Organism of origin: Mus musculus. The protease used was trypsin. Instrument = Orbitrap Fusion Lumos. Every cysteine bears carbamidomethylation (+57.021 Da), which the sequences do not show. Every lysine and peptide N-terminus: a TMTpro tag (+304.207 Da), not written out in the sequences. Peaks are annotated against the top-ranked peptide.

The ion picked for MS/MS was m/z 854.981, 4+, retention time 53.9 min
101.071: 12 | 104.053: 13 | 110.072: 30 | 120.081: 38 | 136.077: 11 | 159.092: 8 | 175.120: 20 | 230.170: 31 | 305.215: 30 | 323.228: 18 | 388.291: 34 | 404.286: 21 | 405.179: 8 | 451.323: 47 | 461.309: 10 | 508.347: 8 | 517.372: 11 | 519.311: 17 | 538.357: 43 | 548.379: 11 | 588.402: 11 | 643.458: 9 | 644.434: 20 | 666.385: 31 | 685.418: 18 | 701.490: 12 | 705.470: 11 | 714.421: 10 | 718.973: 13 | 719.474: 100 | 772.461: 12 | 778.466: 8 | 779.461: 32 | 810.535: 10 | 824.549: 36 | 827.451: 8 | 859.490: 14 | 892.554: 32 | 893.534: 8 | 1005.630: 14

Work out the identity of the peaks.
{"719.47": "b7^2", "451.32": "y1", "538.36": "y2", "120.08": "imm(F)", "824.55": "b9^2", "779.46": "b4", "892.55": "b5", "666.39": "b3", "305.22": "tag ion", "404.29": "b1", "685.42": "y3", "519.31": "b2", "859.49": "y5", "1005.63": "b6", "104.05": "imm(M)", "772.46": "y4", "101.07": "imm(Q)", "136.08": "imm(Y)", "405.18": "internal PGYS"}

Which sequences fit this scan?
VDFIIIKPLPGYSCSMQSSFSK
Confidence: almost certain
Could also be: none in contention